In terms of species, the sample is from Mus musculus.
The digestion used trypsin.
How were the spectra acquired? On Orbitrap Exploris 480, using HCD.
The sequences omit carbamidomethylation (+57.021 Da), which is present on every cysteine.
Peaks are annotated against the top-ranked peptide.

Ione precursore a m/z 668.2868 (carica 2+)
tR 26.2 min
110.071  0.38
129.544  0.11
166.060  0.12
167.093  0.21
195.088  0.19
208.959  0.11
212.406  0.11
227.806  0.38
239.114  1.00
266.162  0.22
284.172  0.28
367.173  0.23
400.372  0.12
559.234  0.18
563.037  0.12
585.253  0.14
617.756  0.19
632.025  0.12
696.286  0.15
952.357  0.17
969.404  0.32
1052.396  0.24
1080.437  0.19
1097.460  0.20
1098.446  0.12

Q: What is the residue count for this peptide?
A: Residues: 10.

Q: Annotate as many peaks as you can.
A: 110.071 imm H, 239.114 b2, 266.162 y2-H2O, 284.172 y2, 367.173 b3, 559.234 y4, 617.756 y9++, 696.286 y5, 969.404 y7, 1052.396 b8, 1080.437 y8-NH3, 1097.460 y8

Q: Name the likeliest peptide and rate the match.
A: THQCLHCDHK - secure, 99%

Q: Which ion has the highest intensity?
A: m/z: 239.114 | Ion: b2 | Description: the first 2 residues (TH), charge 1+

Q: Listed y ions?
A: y2, y4, y5, y7, y8 and y9.

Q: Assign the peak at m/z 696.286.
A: The identity of the m/z 696.286 peak is y5: the last 5 residues (HCDHK), charge 1+.

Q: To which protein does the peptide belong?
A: Zinc finger X-chromosomal protein (Zfx, P17012), residues 626 to 635.